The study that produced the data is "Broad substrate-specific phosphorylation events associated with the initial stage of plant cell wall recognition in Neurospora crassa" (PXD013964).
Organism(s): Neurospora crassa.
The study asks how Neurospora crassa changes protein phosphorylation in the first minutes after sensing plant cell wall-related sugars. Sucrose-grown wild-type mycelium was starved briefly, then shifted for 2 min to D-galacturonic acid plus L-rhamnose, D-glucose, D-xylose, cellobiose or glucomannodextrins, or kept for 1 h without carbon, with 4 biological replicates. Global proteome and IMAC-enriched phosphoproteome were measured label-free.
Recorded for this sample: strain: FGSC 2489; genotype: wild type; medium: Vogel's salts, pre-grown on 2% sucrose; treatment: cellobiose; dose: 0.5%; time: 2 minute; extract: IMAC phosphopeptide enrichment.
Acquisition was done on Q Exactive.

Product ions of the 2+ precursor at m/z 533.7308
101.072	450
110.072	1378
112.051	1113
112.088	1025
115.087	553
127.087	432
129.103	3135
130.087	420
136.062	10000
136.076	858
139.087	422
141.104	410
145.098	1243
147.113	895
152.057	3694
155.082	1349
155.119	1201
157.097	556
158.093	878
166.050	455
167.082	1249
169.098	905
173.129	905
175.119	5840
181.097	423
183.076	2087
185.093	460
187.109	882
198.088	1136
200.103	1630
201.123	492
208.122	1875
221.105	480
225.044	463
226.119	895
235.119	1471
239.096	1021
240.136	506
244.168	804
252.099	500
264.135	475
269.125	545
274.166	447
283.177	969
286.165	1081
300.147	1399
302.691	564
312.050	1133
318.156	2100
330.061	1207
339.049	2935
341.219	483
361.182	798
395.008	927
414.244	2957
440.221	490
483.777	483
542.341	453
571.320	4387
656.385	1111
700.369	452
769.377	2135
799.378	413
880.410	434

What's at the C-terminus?
Arginine (R).

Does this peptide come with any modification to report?
Yes. Modification list: phosphorylation on S3.

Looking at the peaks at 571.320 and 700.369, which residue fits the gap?
The separation is 129.049, consistent with glutamate (E) at residue mass 129.043.

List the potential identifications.
AQS(ph)EPLADR
Est. probability: 99%

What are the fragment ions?
immonium Q (101.072), immonium R-NH3 (112.088), y1-NH3+ (158.093), y1+ (175.119), b2-NH3+ (183.076), b2+ (200.103), b3-H3PO4+ (269.125), y5++ (286.165), y3+ (361.182), y5+ (571.320), y6+ (700.369), y7-H3PO4+ (769.377)

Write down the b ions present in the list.
b2.

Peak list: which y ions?
y1, y3, y5 and y6.

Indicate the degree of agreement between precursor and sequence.
theoretical_mz=533.7319; error=-2.0 ppm.

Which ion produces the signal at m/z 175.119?
m/z 175.119, ion y1+, the last residue (R), charge 1+.